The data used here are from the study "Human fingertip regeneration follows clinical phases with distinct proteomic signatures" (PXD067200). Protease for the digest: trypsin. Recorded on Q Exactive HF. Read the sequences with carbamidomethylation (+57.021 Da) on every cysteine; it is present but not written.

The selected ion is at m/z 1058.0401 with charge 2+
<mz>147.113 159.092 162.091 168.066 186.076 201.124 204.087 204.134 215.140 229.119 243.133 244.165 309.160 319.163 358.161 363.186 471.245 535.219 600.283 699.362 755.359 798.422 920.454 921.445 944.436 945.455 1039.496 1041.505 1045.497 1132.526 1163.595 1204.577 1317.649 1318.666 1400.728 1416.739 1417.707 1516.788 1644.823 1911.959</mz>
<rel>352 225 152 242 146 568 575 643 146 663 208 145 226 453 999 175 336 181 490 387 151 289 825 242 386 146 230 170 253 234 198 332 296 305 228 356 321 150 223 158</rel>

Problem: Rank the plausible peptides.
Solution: DLEIEVVLFHPNYNIN[+0.9840]GK
Assignment confidence: 99%

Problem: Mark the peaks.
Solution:
147.11 y1
204.13 y2
319.16 y3
920.45 y8
1204.58 y10
1317.65 y11
1416.74 y12
1644.82 y14
229.12 b2
358.16 b3
471.25 b4
600.28 b5
699.36 b6
798.42 b7
1911.96 b16
201.12 a2
215.14 int. LE-CO
243.13 int. LE

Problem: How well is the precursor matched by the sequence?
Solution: The error is -1.3 ppm relative to the theoretical m/z of 1058.0415.